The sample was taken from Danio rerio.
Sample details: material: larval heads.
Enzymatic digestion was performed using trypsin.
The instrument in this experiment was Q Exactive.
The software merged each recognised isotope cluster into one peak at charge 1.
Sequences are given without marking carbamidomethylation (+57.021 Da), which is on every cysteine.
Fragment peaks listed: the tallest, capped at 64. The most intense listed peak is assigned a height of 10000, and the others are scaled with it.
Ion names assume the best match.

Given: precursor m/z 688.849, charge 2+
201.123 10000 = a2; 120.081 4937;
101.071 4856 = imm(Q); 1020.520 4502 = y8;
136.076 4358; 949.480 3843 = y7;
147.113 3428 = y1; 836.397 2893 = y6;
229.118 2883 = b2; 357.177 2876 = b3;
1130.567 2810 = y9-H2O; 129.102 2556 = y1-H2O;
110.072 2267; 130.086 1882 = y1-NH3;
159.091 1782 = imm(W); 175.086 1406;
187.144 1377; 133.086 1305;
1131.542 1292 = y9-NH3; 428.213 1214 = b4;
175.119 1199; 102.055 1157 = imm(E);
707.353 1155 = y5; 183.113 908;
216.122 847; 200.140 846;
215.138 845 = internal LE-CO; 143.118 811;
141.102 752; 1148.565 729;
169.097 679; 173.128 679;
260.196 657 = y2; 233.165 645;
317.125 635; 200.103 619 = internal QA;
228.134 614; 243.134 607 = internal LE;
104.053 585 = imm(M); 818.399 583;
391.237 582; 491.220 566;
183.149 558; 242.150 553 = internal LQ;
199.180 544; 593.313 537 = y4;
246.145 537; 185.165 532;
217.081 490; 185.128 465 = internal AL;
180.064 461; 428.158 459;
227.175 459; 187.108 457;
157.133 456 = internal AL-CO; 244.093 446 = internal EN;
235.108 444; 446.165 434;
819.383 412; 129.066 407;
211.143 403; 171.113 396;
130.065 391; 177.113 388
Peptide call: DLQALENWM[Oxidation]LK
Estimated confidence: fairly confident, 95%
Molecular formula: C61H97N15O19S | Calculated mass: 1375.6806 Da | Share of listed intensity explained: 61% | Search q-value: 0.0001 | Protein: Thioredoxin domain-containing protein 5 (txndc5, F1R184) | Protein's organism: Danio rerio